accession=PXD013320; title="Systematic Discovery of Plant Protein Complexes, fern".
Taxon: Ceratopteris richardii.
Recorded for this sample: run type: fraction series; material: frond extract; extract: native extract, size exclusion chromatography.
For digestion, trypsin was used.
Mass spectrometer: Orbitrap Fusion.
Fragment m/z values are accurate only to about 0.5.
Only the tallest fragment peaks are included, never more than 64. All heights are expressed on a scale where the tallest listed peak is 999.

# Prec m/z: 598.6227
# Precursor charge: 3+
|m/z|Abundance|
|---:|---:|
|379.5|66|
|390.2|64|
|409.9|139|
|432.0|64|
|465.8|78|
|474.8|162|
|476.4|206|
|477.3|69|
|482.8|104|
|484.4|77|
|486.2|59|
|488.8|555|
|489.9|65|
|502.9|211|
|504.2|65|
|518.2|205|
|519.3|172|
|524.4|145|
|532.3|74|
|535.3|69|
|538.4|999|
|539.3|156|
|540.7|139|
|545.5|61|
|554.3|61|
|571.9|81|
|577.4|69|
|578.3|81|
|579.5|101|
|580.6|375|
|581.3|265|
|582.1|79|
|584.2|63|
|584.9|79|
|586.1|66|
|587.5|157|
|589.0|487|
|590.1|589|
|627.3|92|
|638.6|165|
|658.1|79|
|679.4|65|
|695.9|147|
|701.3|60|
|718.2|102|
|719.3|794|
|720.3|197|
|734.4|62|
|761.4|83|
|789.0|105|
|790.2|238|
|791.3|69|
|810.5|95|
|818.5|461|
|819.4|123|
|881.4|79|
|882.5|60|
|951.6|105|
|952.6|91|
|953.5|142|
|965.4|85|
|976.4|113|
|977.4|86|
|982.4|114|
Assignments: 590.1: y6; 719.3: y7; 818.5: y8; 409.9: y8^2; 502.9: y9^2; 584.2: y10^2; 627.3: b5; 790.2: b6; 976.4: b7; 488.8: b7^2; 538.4: b8^2; 638.6: b10^2; 695.9: b11^2; 720.3: y7 iso1; 791.3: b6 iso1; 819.4: y8 iso1; 977.4: b7 iso1
Best match: M[Oxidation]RPPEYWVEADGSLK
Probability correct: 0.99
Chemical formula: C80H120N20O25S
Matched intensity: 49%
Organism: Ceratopteris richardii
Residues whose order the peaks leave open: M1-E5, G12-K15